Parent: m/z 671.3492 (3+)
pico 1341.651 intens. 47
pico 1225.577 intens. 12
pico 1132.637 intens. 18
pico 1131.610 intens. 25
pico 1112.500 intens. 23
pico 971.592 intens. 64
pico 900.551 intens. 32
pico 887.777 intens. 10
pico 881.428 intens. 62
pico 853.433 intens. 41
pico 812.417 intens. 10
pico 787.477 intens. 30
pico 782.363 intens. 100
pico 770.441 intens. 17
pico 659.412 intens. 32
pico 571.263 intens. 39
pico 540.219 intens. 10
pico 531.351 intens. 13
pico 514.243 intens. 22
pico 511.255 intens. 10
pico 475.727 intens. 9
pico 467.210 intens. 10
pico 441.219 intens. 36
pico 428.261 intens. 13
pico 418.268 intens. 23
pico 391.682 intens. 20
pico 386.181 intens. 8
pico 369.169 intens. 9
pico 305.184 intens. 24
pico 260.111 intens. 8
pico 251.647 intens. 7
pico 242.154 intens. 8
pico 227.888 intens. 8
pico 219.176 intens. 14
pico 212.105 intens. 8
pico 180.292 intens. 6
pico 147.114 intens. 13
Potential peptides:
1. [+57.0215]-GRDQGPNVC[+57.0215]ALQQILGTK (fair)
Annotation: 147.114 [y_1], 212.105 [PN internal], 242.154 [LQ internal], 305.184 [y_3], 386.181 [b_3], 391.682 [b_7 2+], 418.268 [y_4], 441.219 [b_8 2+], 514.243 [b_4], 531.351 [y_5], 571.263 [b_5], 659.412 [y_6], 770.441 [y_7-NH3], 782.363 [b_7], 787.477 [y_7], 853.433 [a_8], 881.428 [b_8], 900.551 [y_8], 971.592 [y_9], 1112.500 [b_10], 1131.610 [y_10], 1225.577 [b_11]

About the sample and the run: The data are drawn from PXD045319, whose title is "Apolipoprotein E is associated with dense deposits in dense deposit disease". Biological source: Homo sapiens. Recorded for this sample: material: laser-microdissected glomeruli (FFPE kidney biopsy); clinical group: dense deposit disease. Proteins were subjected to digestion with trypsin.